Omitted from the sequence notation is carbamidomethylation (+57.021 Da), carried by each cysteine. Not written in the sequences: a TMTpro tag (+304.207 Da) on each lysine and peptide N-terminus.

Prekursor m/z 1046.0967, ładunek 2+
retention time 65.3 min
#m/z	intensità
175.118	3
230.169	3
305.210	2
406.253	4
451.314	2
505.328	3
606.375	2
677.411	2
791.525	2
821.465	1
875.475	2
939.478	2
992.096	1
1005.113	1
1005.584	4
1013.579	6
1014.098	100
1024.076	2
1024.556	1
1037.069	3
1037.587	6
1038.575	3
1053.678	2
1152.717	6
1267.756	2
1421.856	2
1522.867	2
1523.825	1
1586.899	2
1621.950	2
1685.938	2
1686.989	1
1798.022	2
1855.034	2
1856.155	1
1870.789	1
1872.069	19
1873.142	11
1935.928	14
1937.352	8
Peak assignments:
175.118	y1 +R
791.525	y4 +ALK
1053.678	y6 +VY
1152.717	y7 +V
1267.756	y8 +D
1586.899	y11 +TAM(ox)
1685.938	y12 +V
406.253	b1 +T
505.328	b2 +V
606.375	b3 +T
677.411	b4 +A
939.478	b6 +M(ox)D
1621.950	y12-CH4SO
875.475	b6-CH4SO
1014.098	prec-CH4SO 2+
1037.587	prec-NH3 2+
Peptide: TVTAM(ox)DVVYALKR
Confidence in the match: 0.90
Alternative assignments: none found
Modified residues: oxidation on M5 | Formula: C81[13C]14H161N19[15N]4O26S | Share of listed intensity explained: 60% | Backbone bonds with an ion: 9 of 12 | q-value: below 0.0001 | Measured neutral mass: 2090.179 Da

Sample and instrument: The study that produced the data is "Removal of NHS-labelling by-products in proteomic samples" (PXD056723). The study covers Homo sapiens and Bos taurus. The study develops a post-labelling treatment to reverse over-labelling of serine, threonine and tyrosine residues by NHS-ester isobaric (TMT) reagents, aiming to improve identification and quantitation. A BSA/casein digest was treated with methanol, ammonium hydroxide, hydroxylamine or methylamine, and TMTpro-labelled Expi293 human cell peptides were quenched with Tris, hydroxylamine or methylamine, then pooled and phospho-enriched to test compatibility with phosphopeptides. Conditions of this sample: strain: Expi293; material: cell line tryptic peptides; treatment: Tris quench. Digestion protease: trypsin. Peptides were fragmented with HCD and the spectra were recorded on Orbitrap Ascend.